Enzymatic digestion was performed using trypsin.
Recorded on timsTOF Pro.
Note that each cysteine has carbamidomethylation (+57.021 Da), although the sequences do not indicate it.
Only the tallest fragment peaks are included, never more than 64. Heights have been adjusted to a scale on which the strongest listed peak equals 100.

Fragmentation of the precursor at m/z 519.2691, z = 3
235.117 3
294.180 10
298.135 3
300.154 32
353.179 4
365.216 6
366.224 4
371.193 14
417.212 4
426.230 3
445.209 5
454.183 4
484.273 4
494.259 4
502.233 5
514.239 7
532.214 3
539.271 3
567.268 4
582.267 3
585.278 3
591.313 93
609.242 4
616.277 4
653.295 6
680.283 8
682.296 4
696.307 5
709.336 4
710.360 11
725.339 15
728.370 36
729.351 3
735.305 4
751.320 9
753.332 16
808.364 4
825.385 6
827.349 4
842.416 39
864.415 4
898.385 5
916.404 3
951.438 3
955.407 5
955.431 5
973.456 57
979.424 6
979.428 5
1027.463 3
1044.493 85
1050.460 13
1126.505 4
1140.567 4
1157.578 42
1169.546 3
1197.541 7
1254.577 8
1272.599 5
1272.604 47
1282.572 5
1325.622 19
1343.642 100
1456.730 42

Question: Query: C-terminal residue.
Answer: Lysine, written K.

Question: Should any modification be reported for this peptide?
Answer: No, none to report.

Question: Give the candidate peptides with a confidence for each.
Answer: VLADLAMNHPEAFK
Match confidence: confident

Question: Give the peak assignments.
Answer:
| m/z | ion |
|---|---|
| 235.12 | HP internal |
| 294.18 | y(2)+ |
| 300.15 | LAD internal |
| 365.22 | y(3)+ |
| 371.19 | ADLA internal |
| 445.21 | PEAF internal |
| 454.18 | AMNH internal |
| 494.26 | y(4)+ |
| 514.24 | y(9)-NH3++ |
| 591.31 | y(5)+ |
| 710.36 | y(6)-H2O+ |
| 728.37 | y(6)+ |
| 825.39 | y(7)-NH3+ |
| 842.42 | y(7)+ |
| 973.46 | y(8)+ |
| 1027.46 | y(9)-NH3+ |
| 1044.49 | y(9)+ |
| 1157.58 | y(10)+ |
| 1272.60 | y(11)+ |
| 1325.62 | y(12)-H2O+ |
| 1343.64 | y(12)+ |
| 1456.73 | y(13)+ |

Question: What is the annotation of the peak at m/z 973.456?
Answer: m/z 973.456 is y(8)+: the last 8 residues (MNHPEAFK), charge 1+.

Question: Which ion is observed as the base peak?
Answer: The peak at m/z 1343.642 belongs to y(12)+, i.e. the last 12 residues (ADLAMNHPEAFK), charge 1+.

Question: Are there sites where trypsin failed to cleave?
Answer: Zero.

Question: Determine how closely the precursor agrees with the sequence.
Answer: Theory gives m/z 519.2694; the error is then -0.6 ppm.